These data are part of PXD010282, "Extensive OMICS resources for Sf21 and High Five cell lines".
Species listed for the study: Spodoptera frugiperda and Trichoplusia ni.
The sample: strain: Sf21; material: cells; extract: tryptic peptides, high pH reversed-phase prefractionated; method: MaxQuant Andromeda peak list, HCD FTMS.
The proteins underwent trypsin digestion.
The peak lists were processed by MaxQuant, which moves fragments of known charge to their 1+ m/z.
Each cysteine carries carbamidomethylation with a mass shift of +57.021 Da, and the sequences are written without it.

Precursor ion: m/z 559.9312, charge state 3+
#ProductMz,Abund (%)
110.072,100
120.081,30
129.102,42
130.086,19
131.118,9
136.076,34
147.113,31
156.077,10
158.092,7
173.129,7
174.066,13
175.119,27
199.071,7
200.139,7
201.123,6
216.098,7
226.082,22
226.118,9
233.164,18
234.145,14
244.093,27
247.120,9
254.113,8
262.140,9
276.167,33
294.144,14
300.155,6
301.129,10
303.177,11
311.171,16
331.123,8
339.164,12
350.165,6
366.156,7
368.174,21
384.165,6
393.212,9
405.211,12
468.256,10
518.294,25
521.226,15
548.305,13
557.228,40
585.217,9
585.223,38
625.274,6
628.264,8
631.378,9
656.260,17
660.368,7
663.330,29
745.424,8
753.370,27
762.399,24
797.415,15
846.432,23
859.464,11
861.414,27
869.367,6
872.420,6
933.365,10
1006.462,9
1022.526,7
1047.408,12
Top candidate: HYM[Oxidation]HAYNNLLETR
Assignment confidence: tentative
Close rivals: HYM[Oxidation]HAYNNILETR (tentative)
Leucine and isoleucine cannot be told apart here.
Peak labels, assuming the first: 175.119 = y1 | 276.167 = y2 | 405.211 = y3 | 518.294 = y4 | 631.378 = y5 | 745.424 = y6 | 859.464 = y7 | 1022.526 = y8 | 301.129 = b2 | 585.223 = b4 | 656.260 = b5 | 933.365 = b7 | 1047.408 = b8 | 158.092 = y1-NH3 | 384.165 = b3-CH4SO | 521.226 = b4-CH4SO | 869.367 = b7-CH4SO | 557.228 = a4 | 628.264 = a5 | 110.072 = imm(H) | 136.076 = imm(Y)